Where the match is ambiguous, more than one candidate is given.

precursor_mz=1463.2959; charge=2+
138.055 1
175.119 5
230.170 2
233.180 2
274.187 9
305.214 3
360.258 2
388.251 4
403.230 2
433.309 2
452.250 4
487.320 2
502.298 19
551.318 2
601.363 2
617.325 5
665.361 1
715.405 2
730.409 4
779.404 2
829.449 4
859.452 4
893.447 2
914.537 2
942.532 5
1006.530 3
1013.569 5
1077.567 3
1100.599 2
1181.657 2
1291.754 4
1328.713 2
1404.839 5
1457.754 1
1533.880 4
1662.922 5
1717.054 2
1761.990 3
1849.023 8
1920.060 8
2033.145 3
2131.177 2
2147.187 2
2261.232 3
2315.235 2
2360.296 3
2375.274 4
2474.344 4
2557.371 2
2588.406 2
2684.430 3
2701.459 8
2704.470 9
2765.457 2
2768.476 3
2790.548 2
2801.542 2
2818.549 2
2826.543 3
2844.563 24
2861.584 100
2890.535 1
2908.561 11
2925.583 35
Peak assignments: 175.12 -> y1; 274.19 -> y2; 403.23 -> y3; 502.30 -> y4; 617.33 -> y5; 730.41 -> y6; 859.45 -> y7; 1291.75 -> y8; 1404.84 -> y9; 1533.88 -> y10; 1662.92 -> y11; 1761.99 -> y12; 1849.02 -> y13; 1920.06 -> y14; 2033.15 -> y15; 2147.19 -> y16; 2261.23 -> y17; 2375.27 -> y18; 2474.34 -> y19; 452.25 -> b1; 551.32 -> b2; 665.36 -> b3; 779.40 -> b4; 893.45 -> b5; 1006.53 -> b6; 1077.57 -> b7; 487.32 -> b2-CH4SO; 601.36 -> b3-CH4SO; 715.41 -> b4-CH4SO; 829.45 -> b5-CH4SO; 942.53 -> b6-CH4SO; 1013.57 -> b7-CH4SO; 1100.60 -> b8-CH4SO; 1328.71 -> b10-CH4SO; 1457.75 -> b11-CH4SO; 2360.30 -> b16-CH4SO; 2588.41 -> b18-CH4SO; 2925.58 -> precursor; 305.21 -> tag ion
Call: [TMTpro]-M[Oxidation]VNNNLASVEELK[TMTpro]EIDVEVR (confidence 99%)
PTMs: a TMTpro tag on the N-terminus, oxidation on M1 and a TMTpro tag on K13 | Theoretical neutral mass: 2924.5774 Da | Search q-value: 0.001 | Source protein: Pyruvate dehydrogenase E1 component subunit alpha (PDHA1, A0A9F5N4L9) | Residues: 269-288 | Species: Python bivittatus | Order taken from the database: none

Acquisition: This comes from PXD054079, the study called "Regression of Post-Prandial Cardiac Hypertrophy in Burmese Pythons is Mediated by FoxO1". The sample is from Python bivittatus. The protein sample was treated with trypsin for digestion. The mass spectrometer was Q Exactive HF-X. Multiply charged fragments may be listed at their singly charged m/z, since the data were charge-deconvoluted.